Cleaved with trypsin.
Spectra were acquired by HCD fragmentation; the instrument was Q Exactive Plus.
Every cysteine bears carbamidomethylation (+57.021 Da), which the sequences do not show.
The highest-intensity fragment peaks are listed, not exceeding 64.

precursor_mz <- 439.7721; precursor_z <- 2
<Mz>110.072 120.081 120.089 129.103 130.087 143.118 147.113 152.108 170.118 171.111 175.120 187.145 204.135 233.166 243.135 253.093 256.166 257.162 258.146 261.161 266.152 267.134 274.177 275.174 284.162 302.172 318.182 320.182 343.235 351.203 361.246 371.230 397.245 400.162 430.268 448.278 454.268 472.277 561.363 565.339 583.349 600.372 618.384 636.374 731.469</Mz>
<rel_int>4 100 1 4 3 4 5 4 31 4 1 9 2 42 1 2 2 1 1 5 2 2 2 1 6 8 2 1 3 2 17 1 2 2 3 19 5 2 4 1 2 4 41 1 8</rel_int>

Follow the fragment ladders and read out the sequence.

The precursor at m/z 439.7721, charge 2+, has a neutral mass of 877.530 Da.

y ladder, read from the C-terminal end, beginning with water plus a proton (19.018):
y1 147.113: +128.095 = K
y? 361.246: +214.133 = tentatively L/I + T, order unknown
y? 448.278: +87.032 = S
y? 561.363: +113.085 = L/I
y? 618.384: +57.021 = G
y? 731.469: +113.085 = L/I
Subtracting the last y ion from MH+: 147.07 = F

From a start of one proton (1.007), the b ions read from the N-terminal end:
b2 261.161: +260.154 = tentatively F + L/I, order unknown
b3 318.182: +57.021 = G

From these steps alone: FLGLS{214.133}K. Any L could be I.

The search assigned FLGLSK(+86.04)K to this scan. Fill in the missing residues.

K(+86.04) accounts for the 214.133 gap (calc. 214.132).
Whole peptide: calculated 877.527 Da, measured 877.530.

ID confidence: good, 90%
Peak labels: 120.08 [Imm-F]; 233.17 [a2]; 618.38 [y5]; 448.28 [y3]; 361.25 [y2]; 731.47 [y6]; 302.17 [int(SK(+86.04))]; 284.16 [int(SK(+86.04)-H2O)]; 261.16 [b2]; 147.11 [y1]; 129.10 [y1-H2O]; 561.36 [y4]; 600.37 [y5-H2O]; 343.24 [y2-H2O]; 130.09 [y1-NH3]; 430.27 [y3-H2O]; 274.18 [int(SK(+86.04)-CO)]; 318.18 [b3]; 472.28 [int(GLSK(+86.04))]; 258.15 [int(GLS)]; 371.23 [int(LGLS)]